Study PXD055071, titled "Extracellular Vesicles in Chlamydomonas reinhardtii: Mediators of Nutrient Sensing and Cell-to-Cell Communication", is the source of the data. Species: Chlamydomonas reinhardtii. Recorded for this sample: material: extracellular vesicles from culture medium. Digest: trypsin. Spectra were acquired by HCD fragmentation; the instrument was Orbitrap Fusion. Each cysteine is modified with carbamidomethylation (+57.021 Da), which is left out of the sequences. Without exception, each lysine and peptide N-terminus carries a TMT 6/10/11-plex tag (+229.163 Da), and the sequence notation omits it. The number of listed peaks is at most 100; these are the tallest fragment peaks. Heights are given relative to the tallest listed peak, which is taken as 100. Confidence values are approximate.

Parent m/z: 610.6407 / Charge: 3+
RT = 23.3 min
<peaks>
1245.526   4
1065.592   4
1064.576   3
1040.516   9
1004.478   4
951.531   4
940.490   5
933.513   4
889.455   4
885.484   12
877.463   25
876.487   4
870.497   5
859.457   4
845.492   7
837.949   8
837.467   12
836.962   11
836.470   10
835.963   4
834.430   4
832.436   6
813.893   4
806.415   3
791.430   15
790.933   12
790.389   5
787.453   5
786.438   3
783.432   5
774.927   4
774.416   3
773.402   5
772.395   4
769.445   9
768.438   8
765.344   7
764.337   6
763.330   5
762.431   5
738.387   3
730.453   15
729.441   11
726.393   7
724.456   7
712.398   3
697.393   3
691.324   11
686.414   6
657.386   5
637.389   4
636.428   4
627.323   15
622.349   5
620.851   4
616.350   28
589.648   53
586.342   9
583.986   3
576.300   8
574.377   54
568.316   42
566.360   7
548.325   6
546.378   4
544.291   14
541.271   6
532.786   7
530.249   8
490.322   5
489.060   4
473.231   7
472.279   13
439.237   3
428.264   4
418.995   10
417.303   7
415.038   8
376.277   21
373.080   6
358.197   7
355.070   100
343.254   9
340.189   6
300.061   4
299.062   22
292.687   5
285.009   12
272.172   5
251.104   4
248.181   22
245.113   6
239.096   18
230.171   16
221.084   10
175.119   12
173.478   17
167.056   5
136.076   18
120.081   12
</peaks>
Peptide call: LGW(kyn)TADYVM(ox)ANSPR - very low, 35%
Neutral mass: 1828.900 Da
Annotated peaks:
- imm Y, 136.076
- y1+, 175.119
- tag ion, 230.171
- y2+, 272.172
- b1+, 343.254
- y5+, 544.291
- y6-CH4SO+, 627.323
- y6+, 691.324
- y7-CH4SO+, 726.393
- b5+, 762.431
- y7+, 790.389
- b6-H2O+, 859.457
- b6+, 877.463
- y8-CH4SO+, 889.455
- y9-CH4SO+, 1004.478
- b7+, 1040.516